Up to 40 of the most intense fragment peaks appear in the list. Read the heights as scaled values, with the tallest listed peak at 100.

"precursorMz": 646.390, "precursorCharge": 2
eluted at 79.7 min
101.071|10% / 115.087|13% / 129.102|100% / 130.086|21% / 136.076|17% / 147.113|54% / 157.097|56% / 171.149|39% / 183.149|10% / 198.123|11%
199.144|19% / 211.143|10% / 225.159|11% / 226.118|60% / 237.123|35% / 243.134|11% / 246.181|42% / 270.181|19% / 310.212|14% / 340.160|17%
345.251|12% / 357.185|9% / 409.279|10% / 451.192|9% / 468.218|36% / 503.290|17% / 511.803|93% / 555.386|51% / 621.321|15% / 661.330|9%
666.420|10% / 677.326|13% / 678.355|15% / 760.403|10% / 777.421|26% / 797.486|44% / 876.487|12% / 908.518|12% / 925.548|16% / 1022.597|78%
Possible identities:
1. GVLPQNQPLVVK 98%
PTMs: none | Calculated mass: 1290.7660 Da | Intensity explained: 82% | Bond coverage: 8 of 11 | Precursor neutral mass: 1290.765 Da
Ion assignments: 129.102 a2, 511.803 y9++, 1022.597 y9, 226.118 internal PQ, 157.097 b2, 147.113 y1, 555.386 y5, 797.486 y7, 246.181 y2, 171.149 internal VV-CO, 468.218 internal PQNQ, 130.086 y1-NH3, 199.144 internal VV, 270.181 b3, 503.290 y9-NH3++, 340.160 internal PQN, 925.548 y8, 678.355 internal PQNQPL, 310.212 internal VLP, 908.518 y8-NH3, 345.251 y3, 198.123 internal PQ-CO, 666.420 y6-NH3, 101.071 Imm-Q, 211.143 internal LP, 409.279 internal PLVV, 183.149 internal LP-CO

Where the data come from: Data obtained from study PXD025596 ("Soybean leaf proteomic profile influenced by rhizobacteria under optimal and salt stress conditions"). The biological material was derived from Glycine max. The sample: material: leaf; setting: growth chamber, vermiculite; time: 28 days after planting. Proteins were subjected to digestion with trypsin. Spectra were acquired on Q Exactive HF.